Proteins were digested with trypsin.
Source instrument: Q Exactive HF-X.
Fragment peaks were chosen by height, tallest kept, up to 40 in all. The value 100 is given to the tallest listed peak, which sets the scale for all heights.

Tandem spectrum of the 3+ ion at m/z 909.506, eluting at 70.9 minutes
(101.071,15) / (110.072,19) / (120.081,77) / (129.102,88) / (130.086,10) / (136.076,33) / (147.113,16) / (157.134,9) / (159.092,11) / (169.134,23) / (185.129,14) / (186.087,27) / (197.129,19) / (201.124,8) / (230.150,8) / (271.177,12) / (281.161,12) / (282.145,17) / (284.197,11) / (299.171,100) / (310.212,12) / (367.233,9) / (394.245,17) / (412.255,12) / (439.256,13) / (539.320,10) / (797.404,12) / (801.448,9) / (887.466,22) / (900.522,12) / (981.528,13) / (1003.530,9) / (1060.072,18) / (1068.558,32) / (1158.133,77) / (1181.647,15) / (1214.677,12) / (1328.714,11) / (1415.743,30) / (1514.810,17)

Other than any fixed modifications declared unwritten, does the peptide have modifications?
No, none.

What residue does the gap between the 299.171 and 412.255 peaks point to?
The distance between the peaks is 113.084, which fits the residue mass of leucine or isoleucine (L/I), 113.084.

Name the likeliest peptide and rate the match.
{"QGLLPVLESFKVSFLSALEEYTKK": "very strong, 99%"}

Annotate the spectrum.
- y1, 147.113
- y4, 539.320
- y6, 797.404
- y8, 981.528
- y9, 1068.558
- y10, 1181.647
- y11, 1328.714
- y12, 1415.743
- y13, 1514.810
- y17^2, 1003.530
- y18^2, 1060.072
- y20^2, 1158.133
- y21^2, 1214.677
- b2, 186.087
- b3, 299.171
- b4, 412.255
- y1-18, 129.102
- y1-17, 130.086
- b3-18, 281.161
- b3-17, 282.145
- b4-18, 394.245
- a1, 101.071
- a3, 271.177
- internal AL-28, 157.134
- internal PV-28, 169.134
- internal AL, 185.129
- internal PV, 197.129
- internal LS, 201.124
- internal TK, 230.150
- internal GLL, 284.197
- internal LPV, 310.212
- internal PVLE, 439.256
- F immonium, 120.081
- Y immonium, 136.076

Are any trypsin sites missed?
2 found, after K11 and K23.

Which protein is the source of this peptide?
Apolipoprotein A-I (APOA1, P02647, Homo sapiens), residues 240 to 263.

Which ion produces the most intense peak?
For m/z 299.171, the assignment is b3: the first 3 residues (QGL), charge 1+.

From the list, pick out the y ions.
y1, y4, y6, y8, y9, y10, y11, y12, y13, y17, y18, y20 and y21.